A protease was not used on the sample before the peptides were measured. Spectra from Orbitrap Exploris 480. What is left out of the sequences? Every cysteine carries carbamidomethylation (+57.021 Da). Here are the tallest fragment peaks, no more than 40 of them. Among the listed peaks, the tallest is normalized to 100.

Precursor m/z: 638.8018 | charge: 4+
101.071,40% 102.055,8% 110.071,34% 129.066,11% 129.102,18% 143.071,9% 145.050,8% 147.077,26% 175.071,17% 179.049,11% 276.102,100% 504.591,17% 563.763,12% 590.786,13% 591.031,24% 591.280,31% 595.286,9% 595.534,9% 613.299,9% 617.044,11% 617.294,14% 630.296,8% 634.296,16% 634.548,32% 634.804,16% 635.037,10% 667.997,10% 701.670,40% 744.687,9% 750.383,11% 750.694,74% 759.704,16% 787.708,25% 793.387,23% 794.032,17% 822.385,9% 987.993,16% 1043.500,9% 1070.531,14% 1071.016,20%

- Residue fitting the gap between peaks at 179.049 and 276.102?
  The separation is 97.053, consistent with proline (P) at residue mass 97.053.

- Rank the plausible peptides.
  SSQFTSCKDKKEIRACNVHPC
Conf.: very high

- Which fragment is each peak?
  179.05: y1, 276.10: y2, 563.76: y9++, 504.59: y12+++, 668.00: y16+++, 701.67: y17+++, 750.69: y18+++, 793.39: y19+++, 595.29: y19++++, 822.39: y20+++, 617.04: y20++++, 175.07: b2, 1070.53: b18++, 759.70: b19+++, 1043.50: y17-NH3++, 147.08: a2, 634.30: prec-H2O++++, 634.55: prec-NH3++++, 101.07: imm. Q, 102.06: imm. E, 110.07: imm. H, 595.53: y19++++ iso1, 617.29: y20++++ iso1, 634.80: prec-NH3++++ iso1